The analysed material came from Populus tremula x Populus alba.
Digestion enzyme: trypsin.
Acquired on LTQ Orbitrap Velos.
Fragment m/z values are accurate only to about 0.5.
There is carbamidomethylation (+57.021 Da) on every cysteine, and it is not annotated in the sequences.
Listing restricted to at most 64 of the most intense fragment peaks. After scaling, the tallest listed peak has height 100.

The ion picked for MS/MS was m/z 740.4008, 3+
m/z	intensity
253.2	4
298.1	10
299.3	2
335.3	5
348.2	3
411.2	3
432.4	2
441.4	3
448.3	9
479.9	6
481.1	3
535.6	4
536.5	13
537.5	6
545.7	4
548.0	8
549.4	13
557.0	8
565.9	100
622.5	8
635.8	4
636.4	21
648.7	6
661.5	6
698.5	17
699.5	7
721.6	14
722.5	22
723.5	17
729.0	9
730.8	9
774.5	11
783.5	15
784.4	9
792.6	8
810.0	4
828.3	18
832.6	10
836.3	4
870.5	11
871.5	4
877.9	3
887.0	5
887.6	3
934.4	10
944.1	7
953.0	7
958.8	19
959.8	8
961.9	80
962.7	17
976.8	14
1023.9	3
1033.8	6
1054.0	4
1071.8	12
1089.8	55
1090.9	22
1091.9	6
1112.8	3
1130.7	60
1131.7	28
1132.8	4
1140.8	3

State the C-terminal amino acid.
Arginine, i.e. R.

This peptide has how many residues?
It has 21 residues.

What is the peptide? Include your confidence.
IALPGLGPIGSIPYSFSTLCR
Match confidence: very high

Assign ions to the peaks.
{"y2": 335.3, "y3": 448.3, "b11-18^2": 479.9, "b12-18^2": 536.5, "y4": 549.4, "y9^2": 565.9, "y5": 636.4, "y6": 783.5, "y6 13C": 784.4, "b16^2": 792.6, "y15^2": 828.3, "b9": 832.6, "b17^2": 836.3, "y7": 870.5, "y7 13C": 871.5, "b19-18^2": 934.4, "y18^2": 961.9, "b11": 976.8, "b12-18": 1071.8, "b12": 1089.8, "b12 13C": 1090.9, "y9": 1130.7, "y9 13C": 1131.7}

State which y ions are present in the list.
y2, y3, y4, y5, y6, y7, y9, y15 and y18.

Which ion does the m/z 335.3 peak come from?
Identity of m/z 335.3: y2 - the last 2 residues (CR), charge 1+.

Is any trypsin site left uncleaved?
There are none.

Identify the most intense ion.
You are looking at y9^2 at m/z 565.9, which corresponds to the last 9 residues (PYSFSTLCR), charge 2+.